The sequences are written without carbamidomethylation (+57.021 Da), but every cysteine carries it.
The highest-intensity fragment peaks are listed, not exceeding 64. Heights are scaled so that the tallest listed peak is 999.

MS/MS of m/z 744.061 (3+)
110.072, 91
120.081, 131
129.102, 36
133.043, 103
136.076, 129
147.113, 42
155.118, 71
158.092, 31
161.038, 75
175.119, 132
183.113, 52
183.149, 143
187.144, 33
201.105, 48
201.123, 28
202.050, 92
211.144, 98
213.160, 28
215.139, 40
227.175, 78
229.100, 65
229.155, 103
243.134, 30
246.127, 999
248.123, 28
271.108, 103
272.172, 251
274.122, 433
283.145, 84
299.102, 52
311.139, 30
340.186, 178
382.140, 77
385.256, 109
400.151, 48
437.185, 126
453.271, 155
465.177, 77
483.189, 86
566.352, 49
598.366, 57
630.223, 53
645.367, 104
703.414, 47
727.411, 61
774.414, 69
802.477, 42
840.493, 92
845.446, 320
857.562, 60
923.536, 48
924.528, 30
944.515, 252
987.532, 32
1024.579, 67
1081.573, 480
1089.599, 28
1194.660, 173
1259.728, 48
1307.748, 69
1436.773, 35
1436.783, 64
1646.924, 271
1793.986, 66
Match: CIYFPIELLHVAEGQALTR, probability 99%
Molecular formula: C102H160N26O28S
Calculated monoisotopic mass: 2229.1616 Da
Share of listed intensity explained: 70%
Bonds covered: 12 of 18
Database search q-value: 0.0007
Precursor neutral mass: 2229.161 Da
Order not shown by the fragments: C1-I2, P5-I6, G14-T18
Fragment assignments:
m/z 110.072: imm H
m/z 120.081: imm F
m/z 133.043: a1
m/z 136.076: imm Y
m/z 158.092: y1-NH3
m/z 175.119: y1
m/z 183.149: PI-CO internal
m/z 187.144: LT-CO internal
m/z 211.144: PI internal
m/z 215.139: LT internal
m/z 227.175: LL internal
m/z 243.134: IE internal
m/z 246.127: a2
m/z 274.122: b2
m/z 283.145: YF-CO internal
m/z 311.139: YF internal
m/z 340.186: PIE internal
m/z 437.185: b3
m/z 453.271: PIEL internal
m/z 566.352: PIELL internal
m/z 645.367: y6
m/z 703.414: PIELLH internal
m/z 774.414: y7
m/z 845.446: y8
m/z 944.515: y9
m/z 1081.573: y10
m/z 1194.660: y11
m/z 1307.748: y12
m/z 1436.783: y13
m/z 1646.924: y15
m/z 1793.986: y16

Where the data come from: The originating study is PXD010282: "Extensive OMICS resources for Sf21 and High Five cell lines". Species in the dataset: Spodoptera frugiperda and Trichoplusia ni. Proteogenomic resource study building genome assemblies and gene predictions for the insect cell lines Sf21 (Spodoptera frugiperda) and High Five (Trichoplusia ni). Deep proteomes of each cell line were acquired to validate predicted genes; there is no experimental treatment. Sample details: strain: Sf21; material: cells; extract: tryptic peptides, high pH reversed-phase prefractionated; method: MaxQuant Andromeda peak list, HCD FTMS. The digestion used trypsin. These are deconvoluted peaks, so an ion of higher charge, the precursor included, can appear at its 1+ m/z.